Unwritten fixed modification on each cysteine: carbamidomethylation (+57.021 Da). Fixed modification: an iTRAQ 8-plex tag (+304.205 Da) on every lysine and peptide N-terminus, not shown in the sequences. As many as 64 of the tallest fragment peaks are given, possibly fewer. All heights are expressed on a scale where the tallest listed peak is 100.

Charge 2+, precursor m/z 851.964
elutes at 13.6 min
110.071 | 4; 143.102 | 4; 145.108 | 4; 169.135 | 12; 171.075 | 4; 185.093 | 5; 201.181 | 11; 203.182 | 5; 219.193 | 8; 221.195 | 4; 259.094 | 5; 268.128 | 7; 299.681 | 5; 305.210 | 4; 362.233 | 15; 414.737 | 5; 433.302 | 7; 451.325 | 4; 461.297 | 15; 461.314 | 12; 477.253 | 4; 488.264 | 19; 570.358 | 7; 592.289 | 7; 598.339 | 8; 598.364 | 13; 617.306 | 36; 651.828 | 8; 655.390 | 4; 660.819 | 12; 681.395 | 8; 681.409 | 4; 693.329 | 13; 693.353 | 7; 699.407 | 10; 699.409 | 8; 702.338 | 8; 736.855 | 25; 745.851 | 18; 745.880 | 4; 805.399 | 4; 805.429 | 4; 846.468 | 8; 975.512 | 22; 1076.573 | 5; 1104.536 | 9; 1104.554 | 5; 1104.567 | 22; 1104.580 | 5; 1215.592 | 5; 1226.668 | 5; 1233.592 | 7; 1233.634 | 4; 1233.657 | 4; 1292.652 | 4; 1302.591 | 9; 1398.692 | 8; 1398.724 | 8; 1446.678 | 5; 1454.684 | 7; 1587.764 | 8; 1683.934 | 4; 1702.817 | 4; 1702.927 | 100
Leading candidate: GN(deam)DVNLGNYK [0.65]; or something unlisted [0.35]
Precursor neutral mass: 1701.913 Da
Annotated peaks:
110.071 | 4 ?; 143.102 | 4 ?; 145.108 | 4 ?; 169.135 | 12 ?; 171.075 | 4 ?; 185.093 | 5 ?; 201.181 | 11 ?; 203.182 | 5 ?; 219.193 | 8 ?; 221.195 | 4 ?; 259.094 | 5 ?; 268.128 | 7 ?; 299.681 | 5 ?; 305.210 | 4 tag ion; 362.233 | 15 b1; 414.737 | 5 ?; 433.302 | 7 ?; 451.325 | 4 y1; 461.297 | 15 ?; 461.314 | 12 ?; 477.253 | 4 ?; 488.264 | 19 ?; 570.358 | 7 ?; 592.289 | 7 b3; 598.339 | 8 ?; 598.364 | 13 ?; 617.306 | 36 ?; 651.828 | 8 ?; 655.390 | 4 ?; 660.819 | 12 ?; 681.395 | 8 ?; 681.409 | 4 ?; 693.329 | 13 ?; 693.353 | 7 ?; 699.407 | 10 ?; 699.409 | 8 ?; 702.338 | 8 ?; 736.855 | 25 ?; 745.851 | 18 ?; 745.880 | 4 ?; 805.399 | 4 b5; 805.429 | 4 ?; 846.468 | 8 ?; 975.512 | 22 b7; 1076.573 | 5 ?; 1104.536 | 9 ?; 1104.554 | 5 ?; 1104.567 | 22 ?; 1104.580 | 5 ?; 1215.592 | 5 ?; 1226.668 | 5 y8; 1233.592 | 7 ?; 1233.634 | 4 ?; 1233.657 | 4 ?; 1292.652 | 4 ?; 1302.591 | 9 ?; 1398.692 | 8 ?; 1398.724 | 8 ?; 1446.678 | 5 ?; 1454.684 | 7 ?; 1587.764 | 8 ?; 1683.934 | 4 ?; 1702.817 | 4 ?; 1702.927 | 100 p

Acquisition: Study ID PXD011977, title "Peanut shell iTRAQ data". The sample originates from Arachis hypogaea. The sample: run type: fraction series; material: shell; extract: high-pH reversed-phase peptide fraction; itraq channels: mixed treatment conditions. Enzyme: trypsin. The experiment used TripleTOF 5600 as its mass spectrometer.